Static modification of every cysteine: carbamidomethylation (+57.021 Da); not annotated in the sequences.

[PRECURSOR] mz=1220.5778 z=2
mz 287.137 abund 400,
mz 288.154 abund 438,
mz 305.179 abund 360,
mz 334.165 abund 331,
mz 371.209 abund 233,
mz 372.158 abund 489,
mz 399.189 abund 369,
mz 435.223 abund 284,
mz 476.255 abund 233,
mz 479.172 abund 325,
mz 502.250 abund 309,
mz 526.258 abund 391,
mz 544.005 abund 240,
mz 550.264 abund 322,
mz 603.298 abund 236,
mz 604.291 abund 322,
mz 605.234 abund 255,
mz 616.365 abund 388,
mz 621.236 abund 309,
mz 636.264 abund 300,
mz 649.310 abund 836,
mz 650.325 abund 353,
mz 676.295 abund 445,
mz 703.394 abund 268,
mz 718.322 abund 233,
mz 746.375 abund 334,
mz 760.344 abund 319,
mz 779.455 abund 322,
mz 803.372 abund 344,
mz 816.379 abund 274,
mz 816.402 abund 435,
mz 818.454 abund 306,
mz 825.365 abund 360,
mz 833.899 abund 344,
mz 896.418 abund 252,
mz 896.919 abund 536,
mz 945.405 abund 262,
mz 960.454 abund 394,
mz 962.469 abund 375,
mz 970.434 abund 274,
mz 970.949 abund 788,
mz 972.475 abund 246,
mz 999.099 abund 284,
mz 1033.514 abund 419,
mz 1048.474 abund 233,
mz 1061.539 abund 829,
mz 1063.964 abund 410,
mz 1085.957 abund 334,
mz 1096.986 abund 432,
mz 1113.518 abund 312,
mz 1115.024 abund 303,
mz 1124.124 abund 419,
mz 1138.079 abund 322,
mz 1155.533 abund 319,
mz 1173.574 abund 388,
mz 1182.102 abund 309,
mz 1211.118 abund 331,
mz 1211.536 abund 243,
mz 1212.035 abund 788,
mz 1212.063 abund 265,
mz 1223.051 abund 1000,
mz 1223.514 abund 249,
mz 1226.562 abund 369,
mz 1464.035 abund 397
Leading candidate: DVSSLFPDVVNCM(ox)QTDNLELK (confidence 90%)
PTMs: oxidation on M13
Chemical formula: C103H166N26O38S2
Matched intensity: 17%
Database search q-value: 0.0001
Neutral mass: 2439.141 Da
Interpreted peaks:
mz 287.137 abund 400 <unknown>,
mz 288.154 abund 438 <unknown>,
mz 305.179 abund 360 <unknown>,
mz 334.165 abund 331 <unknown>,
mz 371.209 abund 233 <unknown>,
mz 372.158 abund 489 <unknown>,
mz 399.189 abund 369 <unknown>,
mz 435.223 abund 284 <unknown>,
mz 476.255 abund 233 <unknown>,
mz 479.172 abund 325 <unknown>,
mz 502.250 abund 309 <b5>,
mz 526.258 abund 391 <unknown>,
mz 544.005 abund 240 <unknown>,
mz 550.264 abund 322 <unknown>,
mz 603.298 abund 236 <unknown>,
mz 604.291 abund 322 <unknown>,
mz 605.234 abund 255 <unknown>,
mz 616.365 abund 388 <y5>,
mz 621.236 abund 309 <unknown>,
mz 636.264 abund 300 <unknown>,
mz 649.310 abund 836 <b6>,
mz 650.325 abund 353 <unknown>,
mz 676.295 abund 445 <unknown>,
mz 703.394 abund 268 <unknown>,
mz 718.322 abund 233 <unknown>,
mz 746.375 abund 334 <b7>,
mz 760.344 abund 319 <unknown>,
mz 779.455 abund 322 <unknown>,
mz 803.372 abund 344 <unknown>,
mz 816.379 abund 274 <unknown>,
mz 816.402 abund 435 <unknown>,
mz 818.454 abund 306 <unknown>,
mz 825.365 abund 360 <unknown>,
mz 833.899 abund 344 <unknown>,
mz 896.418 abund 252 <y15++>,
mz 896.919 abund 536 <y15++ 13C>,
mz 945.405 abund 262 <unknown>,
mz 960.454 abund 394 <b9>,
mz 962.469 abund 375 <unknown>,
mz 970.434 abund 274 <unknown>,
mz 970.949 abund 788 <unknown>,
mz 972.475 abund 246 <unknown>,
mz 999.099 abund 284 <unknown>,
mz 1033.514 abund 419 <unknown>,
mz 1048.474 abund 233 <unknown>,
mz 1061.539 abund 829 <unknown>,
mz 1063.964 abund 410 <unknown>,
mz 1085.957 abund 334 <unknown>,
mz 1096.986 abund 432 <unknown>,
mz 1113.518 abund 312 <y19++>,
mz 1115.024 abund 303 <unknown>,
mz 1124.124 abund 419 <unknown>,
mz 1138.079 abund 322 <unknown>,
mz 1155.533 abund 319 <unknown>,
mz 1173.574 abund 388 <b11>,
mz 1182.102 abund 309 <unknown>,
mz 1211.118 abund 331 <unknown>,
mz 1211.536 abund 243 <unknown>,
mz 1212.035 abund 788 <unknown>,
mz 1212.063 abund 265 <precursor-NH3++>,
mz 1223.051 abund 1000 <unknown>,
mz 1223.514 abund 249 <unknown>,
mz 1226.562 abund 369 <unknown>,
mz 1464.035 abund 397 <unknown>

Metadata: The sample comes from Homo sapiens. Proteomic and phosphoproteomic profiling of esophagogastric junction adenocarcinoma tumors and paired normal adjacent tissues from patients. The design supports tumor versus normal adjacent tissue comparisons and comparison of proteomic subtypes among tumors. Protein digestion was performed with trypsin. MS used: autoflex.